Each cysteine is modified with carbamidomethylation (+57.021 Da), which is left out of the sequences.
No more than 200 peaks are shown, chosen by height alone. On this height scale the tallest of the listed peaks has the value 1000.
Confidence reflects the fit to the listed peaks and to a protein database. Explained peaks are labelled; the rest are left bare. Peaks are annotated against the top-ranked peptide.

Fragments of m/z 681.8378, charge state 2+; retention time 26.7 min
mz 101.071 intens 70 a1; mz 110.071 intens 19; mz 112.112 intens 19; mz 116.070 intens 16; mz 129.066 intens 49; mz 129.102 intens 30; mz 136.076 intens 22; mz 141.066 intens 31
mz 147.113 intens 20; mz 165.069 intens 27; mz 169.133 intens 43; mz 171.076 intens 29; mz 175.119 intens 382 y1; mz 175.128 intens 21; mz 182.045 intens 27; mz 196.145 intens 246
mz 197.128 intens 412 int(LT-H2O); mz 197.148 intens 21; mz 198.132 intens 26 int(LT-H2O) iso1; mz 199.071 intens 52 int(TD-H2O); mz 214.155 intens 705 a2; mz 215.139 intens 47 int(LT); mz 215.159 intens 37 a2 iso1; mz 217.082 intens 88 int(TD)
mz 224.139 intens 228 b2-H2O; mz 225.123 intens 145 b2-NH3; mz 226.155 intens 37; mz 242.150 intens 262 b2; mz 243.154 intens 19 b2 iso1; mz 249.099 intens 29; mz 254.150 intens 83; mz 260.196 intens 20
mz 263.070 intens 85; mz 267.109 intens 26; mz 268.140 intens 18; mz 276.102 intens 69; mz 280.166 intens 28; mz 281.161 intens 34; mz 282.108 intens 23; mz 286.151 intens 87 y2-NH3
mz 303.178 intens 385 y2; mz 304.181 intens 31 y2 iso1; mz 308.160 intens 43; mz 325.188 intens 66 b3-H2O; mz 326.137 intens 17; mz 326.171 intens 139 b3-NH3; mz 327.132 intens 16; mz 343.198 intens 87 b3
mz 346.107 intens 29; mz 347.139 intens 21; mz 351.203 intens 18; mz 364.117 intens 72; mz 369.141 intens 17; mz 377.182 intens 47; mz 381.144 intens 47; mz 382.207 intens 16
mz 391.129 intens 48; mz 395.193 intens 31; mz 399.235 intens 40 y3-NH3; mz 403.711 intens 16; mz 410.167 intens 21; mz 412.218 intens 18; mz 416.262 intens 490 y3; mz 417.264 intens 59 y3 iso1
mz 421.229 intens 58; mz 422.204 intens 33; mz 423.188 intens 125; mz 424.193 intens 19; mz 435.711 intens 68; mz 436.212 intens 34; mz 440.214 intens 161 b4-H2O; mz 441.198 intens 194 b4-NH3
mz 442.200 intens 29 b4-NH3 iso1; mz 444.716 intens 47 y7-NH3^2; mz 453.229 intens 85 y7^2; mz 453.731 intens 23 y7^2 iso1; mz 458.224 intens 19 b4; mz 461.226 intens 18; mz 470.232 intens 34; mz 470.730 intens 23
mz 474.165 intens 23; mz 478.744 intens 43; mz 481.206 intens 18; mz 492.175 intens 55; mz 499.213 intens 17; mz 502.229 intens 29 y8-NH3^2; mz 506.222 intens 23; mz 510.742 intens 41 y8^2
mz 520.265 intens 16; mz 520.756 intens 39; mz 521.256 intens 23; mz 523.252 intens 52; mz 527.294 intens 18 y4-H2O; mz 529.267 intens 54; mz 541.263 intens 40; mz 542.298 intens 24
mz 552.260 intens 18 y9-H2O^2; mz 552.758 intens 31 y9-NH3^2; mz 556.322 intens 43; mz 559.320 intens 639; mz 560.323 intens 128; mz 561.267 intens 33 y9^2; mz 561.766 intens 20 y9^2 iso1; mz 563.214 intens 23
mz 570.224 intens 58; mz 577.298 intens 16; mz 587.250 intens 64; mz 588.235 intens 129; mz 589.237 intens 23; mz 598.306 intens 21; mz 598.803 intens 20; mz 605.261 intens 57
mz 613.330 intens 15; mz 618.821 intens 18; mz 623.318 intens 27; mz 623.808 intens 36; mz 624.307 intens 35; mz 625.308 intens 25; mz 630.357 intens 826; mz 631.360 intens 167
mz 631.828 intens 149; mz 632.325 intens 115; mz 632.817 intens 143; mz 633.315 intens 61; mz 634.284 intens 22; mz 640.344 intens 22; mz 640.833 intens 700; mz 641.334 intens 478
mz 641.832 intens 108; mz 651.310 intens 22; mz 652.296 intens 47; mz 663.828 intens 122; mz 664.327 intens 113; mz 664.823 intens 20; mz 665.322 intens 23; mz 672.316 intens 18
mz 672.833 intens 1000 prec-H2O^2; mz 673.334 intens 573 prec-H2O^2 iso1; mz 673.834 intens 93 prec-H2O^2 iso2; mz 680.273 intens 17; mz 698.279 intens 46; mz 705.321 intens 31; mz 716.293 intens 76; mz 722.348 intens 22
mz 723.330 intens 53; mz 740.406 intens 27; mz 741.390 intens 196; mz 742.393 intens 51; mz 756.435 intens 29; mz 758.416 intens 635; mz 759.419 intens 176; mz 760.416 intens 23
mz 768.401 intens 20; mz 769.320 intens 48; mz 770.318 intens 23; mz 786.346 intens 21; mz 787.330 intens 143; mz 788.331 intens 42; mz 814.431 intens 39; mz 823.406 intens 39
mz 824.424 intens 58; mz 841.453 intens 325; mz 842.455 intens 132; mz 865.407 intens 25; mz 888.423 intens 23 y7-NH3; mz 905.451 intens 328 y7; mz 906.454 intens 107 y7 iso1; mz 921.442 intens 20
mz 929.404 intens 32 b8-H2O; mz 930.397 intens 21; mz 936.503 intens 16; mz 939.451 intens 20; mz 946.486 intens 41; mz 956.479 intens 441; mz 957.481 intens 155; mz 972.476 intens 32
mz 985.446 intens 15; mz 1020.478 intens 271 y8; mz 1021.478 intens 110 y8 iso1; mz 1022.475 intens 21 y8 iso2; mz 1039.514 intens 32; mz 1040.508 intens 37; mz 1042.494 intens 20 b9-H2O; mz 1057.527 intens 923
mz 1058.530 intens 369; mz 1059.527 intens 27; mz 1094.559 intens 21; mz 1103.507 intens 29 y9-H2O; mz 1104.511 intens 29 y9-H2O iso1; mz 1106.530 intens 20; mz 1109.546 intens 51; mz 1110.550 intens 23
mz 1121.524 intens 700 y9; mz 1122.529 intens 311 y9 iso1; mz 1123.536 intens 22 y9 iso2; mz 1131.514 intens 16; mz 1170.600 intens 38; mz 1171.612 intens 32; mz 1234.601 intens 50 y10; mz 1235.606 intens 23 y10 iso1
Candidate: QLTDMQTELQR (prob. 99%)
Mass error: +0.1 ppm
Intensity explained: 42%
Source protein: Outer membrane protein H (CLI71_04415, A0A1P8JJ08)
Location: 53-63
Organism: Prevotella intermedia
Observed mass: 1361.661 Da
Residues whose order the peaks leave open: M5-E8

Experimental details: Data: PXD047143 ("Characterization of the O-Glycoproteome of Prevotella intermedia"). Sample from Prevotella intermedia ATCC 25611 = DSM 20706. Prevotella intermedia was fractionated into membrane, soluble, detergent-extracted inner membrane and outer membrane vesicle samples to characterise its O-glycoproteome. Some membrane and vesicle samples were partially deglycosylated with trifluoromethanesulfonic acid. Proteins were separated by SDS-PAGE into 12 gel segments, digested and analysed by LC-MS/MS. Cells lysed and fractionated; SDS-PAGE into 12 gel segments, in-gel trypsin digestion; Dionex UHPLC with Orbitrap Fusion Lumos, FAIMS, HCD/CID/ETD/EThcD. Sample details: strain: ATCC 25611. Digestion protease: trypsin. Instrument | Orbitrap Fusion Lumos.